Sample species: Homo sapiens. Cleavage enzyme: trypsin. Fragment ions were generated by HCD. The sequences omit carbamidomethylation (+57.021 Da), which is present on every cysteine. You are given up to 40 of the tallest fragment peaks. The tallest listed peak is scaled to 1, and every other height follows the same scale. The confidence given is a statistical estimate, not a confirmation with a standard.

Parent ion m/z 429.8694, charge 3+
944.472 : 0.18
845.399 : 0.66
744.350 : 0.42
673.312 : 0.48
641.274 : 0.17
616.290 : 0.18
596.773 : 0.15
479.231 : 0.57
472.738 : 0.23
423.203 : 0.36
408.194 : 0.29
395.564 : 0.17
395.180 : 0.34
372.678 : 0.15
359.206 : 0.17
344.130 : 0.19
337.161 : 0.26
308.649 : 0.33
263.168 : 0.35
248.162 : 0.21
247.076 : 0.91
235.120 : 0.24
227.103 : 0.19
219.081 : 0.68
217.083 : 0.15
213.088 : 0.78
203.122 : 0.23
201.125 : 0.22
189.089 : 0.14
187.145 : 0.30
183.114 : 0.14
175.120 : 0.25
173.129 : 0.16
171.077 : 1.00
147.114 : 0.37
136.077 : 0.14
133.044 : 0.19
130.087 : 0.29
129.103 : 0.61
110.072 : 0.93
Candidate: PN(+0.98)MVTAGHACTK
Confidence: 0.99
Modifications: deamidation on N2; Calculated mass: 1286.5747 Da; Error: +9.0 ppm; Explained intensity: 71%; From protein: Fructose-bisphosphate aldolase B (ALDOB, P05062); Protein positions: 231-242; Measured neutral mass: 1286.586 Da; Order not shown by the fragments: P1-N2
Peak identities:
944.472 : 0.18 = y_9
845.399 : 0.66 = y_8
744.350 : 0.42 = y_7
673.312 : 0.48 = y_6
641.274 : 0.17 = unassigned
616.290 : 0.18 = y_5
596.773 : 0.15 = unassigned
479.231 : 0.57 = y_4
472.738 : 0.23 = y_9++
423.203 : 0.36 = y_8++
408.194 : 0.29 = y_3
395.564 : 0.17 = unassigned
395.180 : 0.34 = unassigned
372.678 : 0.15 = y_7++
359.206 : 0.17 = unassigned
344.130 : 0.19 = b_3
337.161 : 0.26 = y_6++
308.649 : 0.33 = y_5++
263.168 : 0.35 = unassigned
248.162 : 0.21 = y_2
247.076 : 0.91 = int N(+0.98)M
235.120 : 0.24 = unassigned
227.103 : 0.19 = unassigned
219.081 : 0.68 = int N(+0.98)M-CO
217.083 : 0.15 = unassigned
213.088 : 0.78 = b_2
203.122 : 0.23 = unassigned
201.125 : 0.22 = int VT
189.089 : 0.14 = unassigned
187.145 : 0.30 = unassigned
183.114 : 0.14 = int VT-H2O
175.120 : 0.25 = unassigned
173.129 : 0.16 = int VT-CO
171.077 : 1.00 = unassigned
147.114 : 0.37 = y_1
136.077 : 0.14 = unassigned
133.044 : 0.19 = Imm-C(cam)
130.087 : 0.29 = y_1-NH3
129.103 : 0.61 = y_1-H2O
110.072 : 0.93 = Imm-H